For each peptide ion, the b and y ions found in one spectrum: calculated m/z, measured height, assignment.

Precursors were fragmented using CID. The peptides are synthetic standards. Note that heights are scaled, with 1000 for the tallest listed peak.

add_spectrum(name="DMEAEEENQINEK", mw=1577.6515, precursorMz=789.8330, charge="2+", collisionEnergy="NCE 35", peak_mz=[1189.468,390.198,745.384,1003.469,1132.512,503.282,874.427,1203.549,666.799,1076.384,834.282,705.240,576.197,631.341,1432.553,1303.511,376.117,447.154,373.196,948.325,276.155,247.075,602.278,1332.591,732.320], height=[1000,860,690,680,480,450,450,410,390,380,360,310,300,240,240,220,180,160,130,130,100,70,60,50,40], annotation=["b(10)+","y(3)+","y(6)+","y(8)+","y(9)+","y(4)+","y(7)+","y(10)+","y(11)++","b(9)+","b(7)+","b(6)+","b(5)+","y(5)+","b(12)+","b(11)+","b(3)+","b(4)+","y(6)++","b(8)+","y(2)+","b(2)+","y(10)++","y(11)+","y(12)++"])

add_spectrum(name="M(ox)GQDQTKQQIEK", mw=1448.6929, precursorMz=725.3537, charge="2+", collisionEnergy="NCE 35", peak_mz=[1002.558,645.357,1174.552,874.499,1117.585,773.452,448.150,652.301,1303.595,276.155,1061.468,517.298,389.239,805.351,933.409,677.256,531.238,576.208,623.325,587.780,333.123,559.296,501.783,467.208,1245.643,1302.665], height=[1000,849,830,736,660,547,472,472,453,434,434,396,358,321,302,245,226,189,189,170,151,151,76,38,38,38], annotation=["y(8)+","y(5)+","b(10)+","y(7)+","y(9)+","y(6)+","b(4)+","b(11)++","b(11)+","y(2)+","b(9)+","y(4)+","y(3)+","b(7)+","b(8)+","b(6)+","b(9)++","b(5)+","y(10)++","b(10)++","b(3)+","y(9)++","y(8)++","b(8)++","y(10)+","y(11)+"])

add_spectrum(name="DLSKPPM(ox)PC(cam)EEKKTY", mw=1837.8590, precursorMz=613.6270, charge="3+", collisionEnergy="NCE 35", peak_mz=[805.881,698.318,778.876,762.365,586.260,797.404,527.747,1054.487,601.265,785.386,829.400,229.118,539.319,283.129,316.150,521.738,541.298,650.781,668.361,393.197,411.224,444.245,649.791,182.081,479.221], height=[1000,500,170,160,120,120,110,110,100,80,70,60,60,30,30,30,30,30,30,20,20,20,20,10,10], annotation=["y(13)++","y(11)++","b(13)++","y(12)++","b(10)++","y(6)+","y(8)++","y(8)+","y(9)++","b(7)+","b(14)++","b(2)+","y(4)+","y(2)+","b(3)+","b(9)++","b(5)+","b(11)++","y(5)+","b(7)++","y(3)+","b(4)+","y(10)++","y(1)+","y(7)++"])

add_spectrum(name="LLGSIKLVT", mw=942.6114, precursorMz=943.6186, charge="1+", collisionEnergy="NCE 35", peak_mz=[824.560,725.492,612.408,460.313,484.313,717.451,371.229], height=[1000,340,60,40,40,20,10], annotation=["b(8)+","b(7)+","b(6)+","y(4)+","b(5)+","y(7)+","b(4)+"])